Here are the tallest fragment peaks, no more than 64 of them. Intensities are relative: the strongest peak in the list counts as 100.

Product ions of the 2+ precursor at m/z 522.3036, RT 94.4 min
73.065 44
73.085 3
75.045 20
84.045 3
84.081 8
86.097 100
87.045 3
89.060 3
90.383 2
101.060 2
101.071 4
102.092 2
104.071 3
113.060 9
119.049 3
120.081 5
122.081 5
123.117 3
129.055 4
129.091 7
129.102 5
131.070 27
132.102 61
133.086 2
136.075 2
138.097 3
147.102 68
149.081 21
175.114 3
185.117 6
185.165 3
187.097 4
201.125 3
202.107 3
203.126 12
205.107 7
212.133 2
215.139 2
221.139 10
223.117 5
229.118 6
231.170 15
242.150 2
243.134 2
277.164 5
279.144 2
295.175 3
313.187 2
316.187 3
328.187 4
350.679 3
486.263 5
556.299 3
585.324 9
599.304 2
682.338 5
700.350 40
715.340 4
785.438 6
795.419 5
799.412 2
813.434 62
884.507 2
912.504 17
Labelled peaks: 132.102 y1 +L, 231.170 y2 +V, 585.324 b5, 700.350 b6 +D, 350.679 b6^2+, 813.434 b7 +L, 912.504 b8 +V, 682.338 b6-H2O, 795.419 b7-H2O, 785.438 a7, 884.507 a8, 201.125 int DL-CO, 229.118 int DL, 328.187 int DLV, 84.045 imm E-H2O, 84.081 imm K-NH3, 86.097 imm L/I
Likeliest peptide: KEDLVDLVL (confidence 99%)
Calculated mass: 1042.5910 Da; Precursor mass error: +1.6 ppm; Bond coverage: 4 of 8; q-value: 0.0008; From protein: E3 ubiquitin-protein ligase RNF34 (RNF34, Q969K3); Neutral mass: 1042.593 Da

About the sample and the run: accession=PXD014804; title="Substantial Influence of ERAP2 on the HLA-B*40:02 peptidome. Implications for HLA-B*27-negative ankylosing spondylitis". The biological source of the sample is Homo sapiens. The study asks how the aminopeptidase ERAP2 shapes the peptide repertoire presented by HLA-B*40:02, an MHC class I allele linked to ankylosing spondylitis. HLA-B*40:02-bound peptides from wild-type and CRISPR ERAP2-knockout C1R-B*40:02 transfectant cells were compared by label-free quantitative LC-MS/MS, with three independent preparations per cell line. Experimental condition: strain: HMy2.C1R transfected with HLA-B*40:02; material: B lymphoblastoid cells; extract: HLA class I-bound peptides (W6/32 immunoaffinity, acid elution). These are peptides measured without any protease digest. The measurements used Q Exactive as the mass spectrometer and HCD for fragmentation.